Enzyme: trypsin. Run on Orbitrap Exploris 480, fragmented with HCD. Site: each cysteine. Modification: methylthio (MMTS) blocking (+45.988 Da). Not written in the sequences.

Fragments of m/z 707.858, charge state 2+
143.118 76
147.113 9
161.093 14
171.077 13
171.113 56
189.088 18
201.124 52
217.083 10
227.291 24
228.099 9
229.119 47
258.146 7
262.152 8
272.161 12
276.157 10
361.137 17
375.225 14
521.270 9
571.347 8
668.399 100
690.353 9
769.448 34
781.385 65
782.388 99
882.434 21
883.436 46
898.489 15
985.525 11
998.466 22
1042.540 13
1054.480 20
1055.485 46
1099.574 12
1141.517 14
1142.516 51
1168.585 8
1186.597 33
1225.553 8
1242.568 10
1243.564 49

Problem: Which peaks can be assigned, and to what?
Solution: 147.113 (y1 +K); 276.157 (y2 +E); 375.225 (y3 +V); 571.347 (y5 +PV); 668.399 (y6 +P); 769.448 (y7 +T); 898.489 (y8 +E); 985.525 (y9 +S); 1042.540 (y10 +G); 1099.574 (y11 +G); 1186.597 (y12 +S); 229.119 (b2 +VE); 258.146 (y2-H2O); 1168.585 (y12-H2O); 201.124 (a2)

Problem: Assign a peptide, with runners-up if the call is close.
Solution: VESGGSETPPVVEK [secure]

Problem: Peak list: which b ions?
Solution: b2.